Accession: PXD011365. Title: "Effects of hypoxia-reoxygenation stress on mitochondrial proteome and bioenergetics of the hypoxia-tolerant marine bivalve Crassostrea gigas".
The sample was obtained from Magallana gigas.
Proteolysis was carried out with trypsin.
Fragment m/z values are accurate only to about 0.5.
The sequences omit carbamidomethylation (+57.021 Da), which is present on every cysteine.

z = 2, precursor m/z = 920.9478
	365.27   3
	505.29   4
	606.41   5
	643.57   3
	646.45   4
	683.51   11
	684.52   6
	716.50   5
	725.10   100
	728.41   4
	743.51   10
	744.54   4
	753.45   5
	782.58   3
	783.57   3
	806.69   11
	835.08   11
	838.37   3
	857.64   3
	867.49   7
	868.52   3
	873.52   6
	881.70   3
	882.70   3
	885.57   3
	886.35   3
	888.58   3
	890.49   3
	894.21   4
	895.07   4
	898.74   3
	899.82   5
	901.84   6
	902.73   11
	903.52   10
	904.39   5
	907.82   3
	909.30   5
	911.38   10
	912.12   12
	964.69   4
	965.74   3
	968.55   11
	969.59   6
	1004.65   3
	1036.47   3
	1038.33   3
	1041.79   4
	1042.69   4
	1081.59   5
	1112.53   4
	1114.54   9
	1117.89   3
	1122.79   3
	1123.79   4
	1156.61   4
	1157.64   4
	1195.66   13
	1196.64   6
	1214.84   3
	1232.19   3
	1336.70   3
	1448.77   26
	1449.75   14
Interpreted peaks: 365.27 [a4+]; 505.29 [y4+]; 606.41 [y5+]; 646.45 [b7+]; 725.10 [y13++]; 743.51 [b8-NH3+]; 744.54 [b8-NH3+ isotope]; 753.45 [y6+]; 806.69 [y14++]; 835.08 [y15++]; 867.49 [y7+]; 868.52 [y7+ isotope]; 873.52 [b9+]; 912.12 [precursor-H2O++]; 968.55 [y8+]; 969.59 [y8+ isotope]; 1081.59 [y9+]; 1195.66 [y10+]; 1196.64 [y10+ isotope]; 1336.70 [b13+]; 1448.77 [y13+]; 1449.75 [y13+ isotope]
Putative IDs:
#1 TAGYPGVNITNFTGSWR - confident, 99%
Error: -5.1 ppm
Share of listed intensity explained: 59%
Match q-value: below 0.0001
Observed mass: 1839.881 Da